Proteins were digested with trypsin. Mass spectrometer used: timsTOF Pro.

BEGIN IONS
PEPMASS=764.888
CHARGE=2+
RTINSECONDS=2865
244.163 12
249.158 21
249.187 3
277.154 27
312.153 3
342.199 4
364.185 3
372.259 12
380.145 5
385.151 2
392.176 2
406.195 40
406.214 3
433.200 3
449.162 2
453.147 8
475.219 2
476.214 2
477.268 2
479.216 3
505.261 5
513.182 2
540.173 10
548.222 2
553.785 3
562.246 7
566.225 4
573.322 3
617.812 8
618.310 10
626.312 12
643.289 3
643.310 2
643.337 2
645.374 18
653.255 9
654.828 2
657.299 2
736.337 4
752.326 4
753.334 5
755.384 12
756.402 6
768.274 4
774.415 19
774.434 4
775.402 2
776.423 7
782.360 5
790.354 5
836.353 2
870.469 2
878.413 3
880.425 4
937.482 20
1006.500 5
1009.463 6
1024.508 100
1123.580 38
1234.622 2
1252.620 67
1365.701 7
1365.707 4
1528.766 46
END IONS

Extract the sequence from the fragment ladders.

The neutral mass calculated from the precursor m/z 764.888 and charge 2+ is 1527.761 Da.

We read the y series from the C-terminus, starting from water plus a proton (19.018):
y2 244.163: +225.145 = a gap, perhaps K + P
y3 372.259: +128.096 = K
y5 645.374: +273.115 = a gap, perhaps C(+57.02) + L/I, or S + W
y6 774.415: +129.041 = E
y7 937.482: +163.067 = Y
y8 1024.508: +87.026 = S
y9 1123.580: +99.072 = V
y10 1252.620: +129.040 = E
y11 1365.707: +113.087 = L/I
Remaining mass between the last y ion and MH+: 163.06 = Y

b ladder, starting at 1.007 for a proton, read from the N-terminus:
b2 277.154: +276.147 = a gap, perhaps L/I + Y
b3 406.195: +129.041 = E
b4 505.261: +99.066 = V

Combined: YLEVSYE[gap 273.115]K[gap 225.145]. These steps give only the mass of each gap. Leu and Ile weigh the same, so both are written L.

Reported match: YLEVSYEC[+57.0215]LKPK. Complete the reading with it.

C[+57.0215]L accounts for the 273.115 gap (calc. 273.115).
PK accounts for the 225.145 gap (calc. 225.148).
The whole peptide comes to 1527.764 Da, against 1527.761 measured.

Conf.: high
Assigned peaks:
- y2, 244.163
- a2, 249.158
- b2, 277.154
- internal LEV, 342.199
- y3, 372.259
- internal SYE, 380.145
- b3, 406.195
- a4, 477.268
- b4, 505.261
- internal SYEC[+57.0215], 540.173
- y9-NH3(2+), 553.785
- internal YEC[+57.0215]L, 566.225
- y10-H2O(2+), 617.812
- y10-H2O(2+) isotope, 618.310
- b10(2+), 643.310
- y5, 645.374
- y6-H2O, 756.402
- y6, 774.415
- y7, 937.482
- y8-H2O, 1006.500
- y8, 1024.508
- y9, 1123.580
- y10-H2O, 1234.622
- y10, 1252.620
- y11, 1365.707
- parent, 1528.766